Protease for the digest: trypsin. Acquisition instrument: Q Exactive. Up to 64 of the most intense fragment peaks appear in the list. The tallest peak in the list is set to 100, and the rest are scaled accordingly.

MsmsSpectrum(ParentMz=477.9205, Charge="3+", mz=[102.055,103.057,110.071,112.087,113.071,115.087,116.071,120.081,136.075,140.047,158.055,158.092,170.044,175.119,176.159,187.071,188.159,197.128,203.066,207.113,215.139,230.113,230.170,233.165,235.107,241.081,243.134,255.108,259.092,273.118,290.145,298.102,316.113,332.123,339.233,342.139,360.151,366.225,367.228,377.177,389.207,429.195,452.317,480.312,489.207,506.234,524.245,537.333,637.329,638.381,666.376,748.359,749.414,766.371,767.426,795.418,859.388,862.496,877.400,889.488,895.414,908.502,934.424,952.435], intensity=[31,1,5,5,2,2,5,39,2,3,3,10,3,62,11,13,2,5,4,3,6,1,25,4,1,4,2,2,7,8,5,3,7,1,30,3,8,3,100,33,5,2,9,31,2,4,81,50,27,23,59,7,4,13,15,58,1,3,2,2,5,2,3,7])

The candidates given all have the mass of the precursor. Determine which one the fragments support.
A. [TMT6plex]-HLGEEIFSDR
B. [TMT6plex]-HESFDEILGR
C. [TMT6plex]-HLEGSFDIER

Answer A: [TMT6plex]-HLGEEIFSDR. Matches (b and y ions) = 14 for A, 2 for B and 6 for C.

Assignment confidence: very strong
Fragment ions:
- b1, 367.228
- y4, 524.245
- y1, 175.119
- b4, 666.376
- b5, 795.418
- b3, 537.333
- immonium F, 120.081
- y3, 377.177
- b2, 480.312
- immonium E, 102.055
- a1, 339.233
- y5, 637.329
- whole tag, 230.170
- a4, 638.381
- a5, 767.426
- y6, 766.371
- internal-GE, 187.071
- y1-NH3, 158.092
- a2, 452.317
- y3-NH3, 360.151
- y2-NH3, 273.118
- y6-H2O, 748.359
- y8, 952.435
- internal-GEE, 316.113
- internal-EE, 259.092
- internal-EI-CO, 215.139
- y2, 290.145
- immonium R-NH3, 112.087
- b5-H2O²⁺, 389.207
- y7, 895.414
- immonium H, 110.071
- y4-H2O, 506.234
- internal-SD, 203.066
- internal-EE-H2O, 241.081
- internal-FS-CO, 207.113
- y8-H2O, 934.424
- internal-GEE-H2O, 298.102
- y7-H2O, 877.400
- internal-LGEE, 429.195
- internal-EI, 243.134
- b6, 908.502
- internal-FS, 235.107
- immonium E M+1, 103.057